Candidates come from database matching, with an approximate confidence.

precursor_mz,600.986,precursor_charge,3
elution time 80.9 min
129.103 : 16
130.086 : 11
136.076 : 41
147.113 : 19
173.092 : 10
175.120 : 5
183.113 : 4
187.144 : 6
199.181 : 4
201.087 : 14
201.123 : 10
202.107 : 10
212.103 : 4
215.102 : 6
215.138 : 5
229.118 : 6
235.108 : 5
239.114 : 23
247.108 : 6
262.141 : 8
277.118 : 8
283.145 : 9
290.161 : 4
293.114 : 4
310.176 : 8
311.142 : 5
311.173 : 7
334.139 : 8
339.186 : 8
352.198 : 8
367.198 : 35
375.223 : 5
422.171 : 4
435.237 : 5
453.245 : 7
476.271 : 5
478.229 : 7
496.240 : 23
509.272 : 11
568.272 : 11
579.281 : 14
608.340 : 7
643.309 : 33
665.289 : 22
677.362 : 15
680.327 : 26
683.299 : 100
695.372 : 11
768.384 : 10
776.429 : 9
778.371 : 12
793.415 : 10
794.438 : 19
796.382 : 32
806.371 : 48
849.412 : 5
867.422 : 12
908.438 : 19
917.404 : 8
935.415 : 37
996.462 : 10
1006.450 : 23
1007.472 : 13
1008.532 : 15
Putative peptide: VPTPNVSVVDLTCTLDK
Estimated probability: 98%
Other possibilities: none
Mods: none; Elemental formula: C78H133N19O27S; Monoisotopic mass: 1799.9339 Da; Intensity explained: 25%; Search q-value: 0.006; Organism: Ectocarpus siliculosus; Observed mass: 1799.936 Da; Residues the ladder does not order: V1-N5
Annotated peaks:
147.113 → y1 +K
262.141 → y2 +D
375.223 → y3 +L
476.271 → y4 +T
579.281 → y5 +C
680.327 → y6 +T
793.415 → y7 +L
908.438 → y8 +D
509.272 → b5
608.340 → b6 +V
695.372 → b7 +S
794.438 → b8 +V
1008.532 → b10 +VD
129.103 → y1-18
130.086 → y1-17
677.362 → b7-18
776.429 → b8-18
311.173 → int(PNV)

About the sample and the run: Organism: Ectocarpus siliculosus. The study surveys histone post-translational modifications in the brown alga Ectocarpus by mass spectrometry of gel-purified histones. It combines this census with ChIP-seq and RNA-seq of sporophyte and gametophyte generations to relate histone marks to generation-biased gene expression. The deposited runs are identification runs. The sample: strain: Ec32; material: histones from isolated nuclei; extract: acid-extracted histones, SDS-PAGE gel band, protease digest. The sample was digested using trypsin. Acquisition details: instrument Q Exactive HF-X, fragmentation HCD.